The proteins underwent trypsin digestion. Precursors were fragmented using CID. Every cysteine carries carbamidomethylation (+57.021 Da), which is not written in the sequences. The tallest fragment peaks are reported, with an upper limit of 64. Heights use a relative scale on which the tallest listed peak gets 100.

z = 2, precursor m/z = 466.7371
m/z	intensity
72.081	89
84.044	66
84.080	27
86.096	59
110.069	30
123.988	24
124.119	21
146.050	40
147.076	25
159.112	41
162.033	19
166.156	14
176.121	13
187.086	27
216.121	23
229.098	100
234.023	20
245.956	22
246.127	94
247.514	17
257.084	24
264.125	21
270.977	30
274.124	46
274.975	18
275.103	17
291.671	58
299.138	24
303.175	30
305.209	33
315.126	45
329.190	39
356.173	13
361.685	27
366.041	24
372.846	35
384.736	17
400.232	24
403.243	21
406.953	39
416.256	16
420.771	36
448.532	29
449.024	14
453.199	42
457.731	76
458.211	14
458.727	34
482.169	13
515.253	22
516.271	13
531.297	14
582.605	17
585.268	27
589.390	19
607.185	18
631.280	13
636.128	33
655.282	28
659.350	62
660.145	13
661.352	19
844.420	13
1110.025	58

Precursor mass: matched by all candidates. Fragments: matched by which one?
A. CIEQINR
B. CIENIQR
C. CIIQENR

Best fit: B

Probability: 85%
What each peak is:
mz,ion
84.04,Imm-E-H2O
86.10,Imm-L/I
246.13,a2+
274.12,b2+
303.18,y2+
416.26,y3+
457.73,prec-H2O++
659.35,y5+